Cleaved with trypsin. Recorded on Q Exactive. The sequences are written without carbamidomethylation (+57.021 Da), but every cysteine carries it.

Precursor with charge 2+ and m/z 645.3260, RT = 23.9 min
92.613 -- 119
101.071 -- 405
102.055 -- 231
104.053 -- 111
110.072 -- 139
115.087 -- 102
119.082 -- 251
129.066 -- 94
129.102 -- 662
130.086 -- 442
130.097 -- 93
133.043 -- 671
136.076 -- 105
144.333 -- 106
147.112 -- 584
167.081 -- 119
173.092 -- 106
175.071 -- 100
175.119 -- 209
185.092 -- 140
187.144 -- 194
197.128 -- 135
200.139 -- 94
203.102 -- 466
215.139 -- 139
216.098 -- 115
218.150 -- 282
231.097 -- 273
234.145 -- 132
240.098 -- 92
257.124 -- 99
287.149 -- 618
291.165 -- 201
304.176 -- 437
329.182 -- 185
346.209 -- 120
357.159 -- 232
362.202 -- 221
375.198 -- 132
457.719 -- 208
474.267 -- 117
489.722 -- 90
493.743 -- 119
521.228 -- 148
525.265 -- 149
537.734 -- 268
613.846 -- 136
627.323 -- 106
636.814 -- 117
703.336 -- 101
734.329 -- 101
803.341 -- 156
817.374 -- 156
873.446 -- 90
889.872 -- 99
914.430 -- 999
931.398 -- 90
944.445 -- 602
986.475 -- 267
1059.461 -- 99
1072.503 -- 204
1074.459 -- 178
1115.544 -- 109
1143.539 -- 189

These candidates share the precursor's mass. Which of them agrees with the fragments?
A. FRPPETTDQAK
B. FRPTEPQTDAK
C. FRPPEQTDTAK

Answer: A (FRPPETTDQAK). b and y ions that find a matching peak: 10 for A, 7 for B and 8 for C.

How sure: 99%
Ion assignments: 101.07 Imm-Q; 102.06 Imm-E; 129.10 y1-H2O; 130.09 y1-NH3; 147.11 y1; 200.14 y2-H2O; 218.15 y2; 287.15 b2-NH3; 304.18 b2; 329.18 y3-NH3; 346.21 y3; 493.74 y9²⁺; 627.32 b5; 636.81 prec-NH3²⁺; 944.45 b8; 986.48 y9; 1072.50 b9; 1115.54 a10; 1143.54 b10
Likely interfering peptide: TEQQMM(+15.99)YAGSK (2+, m/z 645.28): 231.10 b2; 234.15 y2; 291.17 y3; 362.20 y4; 525.27 y5; 803.34 y7; 931.40 y8; 1059.46 y9